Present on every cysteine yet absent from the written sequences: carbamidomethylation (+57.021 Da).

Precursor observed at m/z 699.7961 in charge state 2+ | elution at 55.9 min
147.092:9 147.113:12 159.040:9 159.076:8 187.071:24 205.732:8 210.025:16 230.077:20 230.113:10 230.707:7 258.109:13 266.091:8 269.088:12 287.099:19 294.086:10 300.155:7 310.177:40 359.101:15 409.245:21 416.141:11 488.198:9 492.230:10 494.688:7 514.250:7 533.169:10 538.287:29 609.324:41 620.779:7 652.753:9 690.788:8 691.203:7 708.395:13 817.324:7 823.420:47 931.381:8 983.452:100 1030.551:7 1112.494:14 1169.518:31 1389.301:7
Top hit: (carb)-DAGECDVAEVYK (0.90)
Mods: carbamylation on the N-terminus | Monoisotopic mass: 1397.5769 Da | Share of listed intensity explained: 77% | Source protein: Vitamin B12-dependent ribonucleotide reductase (nrdA, A0A916KLQ9) | Protein positions: 549-560 | Protein's organism: Dehalococcoides mccartyi | Order not fixed by the main ion series: none
What each peak is:
ion	m/z
y8	983.452
y7	823.420
y5	609.324
y2	310.177
y10	1169.518
y4	538.287
GE internal	187.071
y3	409.245
b2	230.077
b3	287.099
y9	1112.494
AGE internal	258.109
y6	708.395
b3-H2O	269.088
y1	147.113
b4	416.141
y8²⁺	492.230
b1	159.040
prec-H2O²⁺	690.788
GE-CO internal	159.076
y11²⁺	620.779
VAE internal	300.155
b6	691.203

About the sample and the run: Sample source (organism): Dehalococcoides mccartyi CBDB1. Sample conditions: strain: CBDB1; material: cells; medium: carbonate-buffered synthetic medium with acetate, hydrogen and 1,2,3-trichlorobenzene. Protease for the digest: trypsin.